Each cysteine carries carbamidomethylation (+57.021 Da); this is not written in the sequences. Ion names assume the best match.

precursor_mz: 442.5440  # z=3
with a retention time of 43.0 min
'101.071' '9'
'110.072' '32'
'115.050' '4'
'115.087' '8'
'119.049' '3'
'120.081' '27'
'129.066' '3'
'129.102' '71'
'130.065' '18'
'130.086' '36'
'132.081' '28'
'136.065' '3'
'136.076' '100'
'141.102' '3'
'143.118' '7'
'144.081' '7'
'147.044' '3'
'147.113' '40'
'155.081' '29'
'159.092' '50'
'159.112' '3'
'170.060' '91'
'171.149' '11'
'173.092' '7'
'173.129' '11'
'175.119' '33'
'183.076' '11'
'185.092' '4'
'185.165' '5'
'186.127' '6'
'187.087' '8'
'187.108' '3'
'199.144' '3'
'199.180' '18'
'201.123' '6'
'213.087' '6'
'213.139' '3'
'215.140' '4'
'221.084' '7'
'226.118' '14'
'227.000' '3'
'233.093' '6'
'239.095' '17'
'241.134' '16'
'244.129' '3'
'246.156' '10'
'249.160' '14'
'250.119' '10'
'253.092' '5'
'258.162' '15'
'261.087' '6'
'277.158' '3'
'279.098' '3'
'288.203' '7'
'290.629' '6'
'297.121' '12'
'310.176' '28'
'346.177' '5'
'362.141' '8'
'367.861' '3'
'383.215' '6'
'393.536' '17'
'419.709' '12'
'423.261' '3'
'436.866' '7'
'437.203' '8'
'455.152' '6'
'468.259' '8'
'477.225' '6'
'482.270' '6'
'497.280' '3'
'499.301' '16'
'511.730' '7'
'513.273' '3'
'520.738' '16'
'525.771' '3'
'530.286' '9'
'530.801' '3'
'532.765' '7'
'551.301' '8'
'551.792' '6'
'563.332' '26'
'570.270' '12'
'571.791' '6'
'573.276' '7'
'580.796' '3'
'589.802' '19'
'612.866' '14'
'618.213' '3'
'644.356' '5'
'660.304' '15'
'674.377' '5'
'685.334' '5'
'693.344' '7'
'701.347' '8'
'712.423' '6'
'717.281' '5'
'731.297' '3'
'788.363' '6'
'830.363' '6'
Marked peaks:
147.113 → y1 +K
310.176 → y2 +Y
423.261 → y3 +L
701.347 → y5 +DY
419.709 → y6(2+) +H
477.225 → y7(2+) +D
520.738 → y8(2+) +S
570.270 → y9(2+) +V
129.102 → y1-18
130.086 → y1-17
511.730 → y8-18(2+)
258.162 → a2
436.866 → precursor-17(3+)
455.152 → int. SDHD
110.072 → Imm-H
136.076 → Imm-Y
159.092 → Imm-W
437.203 → precursor-17(3+) M+1
Peptide candidates: {"WVSDHDYLYK": 0.99}
Calculated mass: 1324.6088 Da | Precursor mass error: +1.0 ppm | Share of listed intensity explained: 37% | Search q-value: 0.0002 | Neutral mass: 1324.610 Da | Residues whose order the peaks leave open: D6-Y7

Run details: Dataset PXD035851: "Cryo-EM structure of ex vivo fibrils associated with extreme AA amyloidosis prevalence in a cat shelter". In terms of species, the sample is from Felis catus. Kidney amyloid fibrils extracted by collagenase digestion, Tris-EDTA homogenisation and water extraction; urea/DTT solubilised, alkylated, trypsin digested, C18 cleanup; nanoLC C18 70 min gradient, Q Exactive positive mode, top-10 HCD DDA. The sample: strain: domestic short hair; material: kidney; health: AA amyloidosis with renal failure; setting: animal shelter. The protease here was trypsin. The peptide ions were fragmented by HCD; the mass spectrometer was Q Exactive.